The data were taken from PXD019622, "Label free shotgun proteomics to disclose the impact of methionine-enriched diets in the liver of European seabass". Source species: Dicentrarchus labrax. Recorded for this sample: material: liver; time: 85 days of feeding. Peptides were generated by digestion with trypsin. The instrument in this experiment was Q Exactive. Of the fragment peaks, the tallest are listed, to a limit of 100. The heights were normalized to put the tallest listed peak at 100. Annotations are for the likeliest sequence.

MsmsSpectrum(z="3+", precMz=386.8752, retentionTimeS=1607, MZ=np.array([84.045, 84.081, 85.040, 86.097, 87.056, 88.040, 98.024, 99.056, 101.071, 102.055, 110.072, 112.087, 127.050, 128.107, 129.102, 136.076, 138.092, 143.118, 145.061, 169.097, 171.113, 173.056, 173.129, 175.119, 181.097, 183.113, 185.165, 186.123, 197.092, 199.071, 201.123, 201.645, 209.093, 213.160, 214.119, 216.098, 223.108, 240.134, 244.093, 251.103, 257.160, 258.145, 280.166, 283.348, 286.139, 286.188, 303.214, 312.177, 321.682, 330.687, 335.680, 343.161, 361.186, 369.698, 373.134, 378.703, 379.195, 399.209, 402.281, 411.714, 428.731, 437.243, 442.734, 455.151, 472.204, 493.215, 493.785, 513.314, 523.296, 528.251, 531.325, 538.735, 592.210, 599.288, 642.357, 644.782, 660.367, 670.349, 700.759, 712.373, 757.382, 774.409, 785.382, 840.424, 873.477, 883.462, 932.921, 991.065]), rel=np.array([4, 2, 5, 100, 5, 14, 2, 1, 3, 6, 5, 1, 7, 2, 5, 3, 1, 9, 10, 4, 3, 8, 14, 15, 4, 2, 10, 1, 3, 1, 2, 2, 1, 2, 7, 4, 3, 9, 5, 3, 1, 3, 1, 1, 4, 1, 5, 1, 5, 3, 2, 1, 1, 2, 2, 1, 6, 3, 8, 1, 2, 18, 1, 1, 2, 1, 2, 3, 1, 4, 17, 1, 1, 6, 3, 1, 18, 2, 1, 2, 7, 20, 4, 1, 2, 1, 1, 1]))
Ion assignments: 84.05 (Imm-E-H2O), 84.08 (Imm-K-NH3), 86.10 (Imm-L/I), 87.06 (Imm-N), 88.04 (a1), 102.06 (Imm-E), 112.09 (Imm-R-NH3), 143.12 (int GL-CO), 145.06 (a2), 171.11 (int GL), 173.06 (b2), 175.12 (y1), 185.17 (int LV-CO), 186.12 (int VN-CO), 201.65 (y3(2+)), 213.16 (int LV), 214.12 (int VN), 216.10 (int NE-CO), 244.09 (int NE), 257.16 (y4-H2O(2+)), 258.15 (a3), 286.14 (b3), 286.19 (y2-NH3), 303.21 (y2), 321.68 (y5-H2O(2+)), 330.69 (y5(2+)), 343.16 (int VNE), 373.13 (int NEE), 378.70 (y6-H2O(2+)), 379.20 (y6-NH3(2+)), 402.28 (y3), 428.73 (y7-NH3(2+)), 437.24 (y7(2+)), 472.20 (int VNEE), 493.79 (y8(2+)), 513.31 (y4-H2O), 531.33 (y4), 642.36 (y5-H2O), 660.37 (y5), 757.38 (y6-NH3), 774.41 (y6), 873.48 (y7)
Proposed peptide: DGLVNEEVKR (near certain, 99%)
Monoisotopic mass: 1157.6041 Da
Bond coverage: 8 of 9
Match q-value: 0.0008
From protein: Dolichyl-diphosphooligosaccharide--protein glycosyltransferase subunit 1 (rpn1, A0A8C4HS16)
Location: 29-38
Taxon: Dicentrarchus labrax
Precursor neutral mass: 1157.604 Da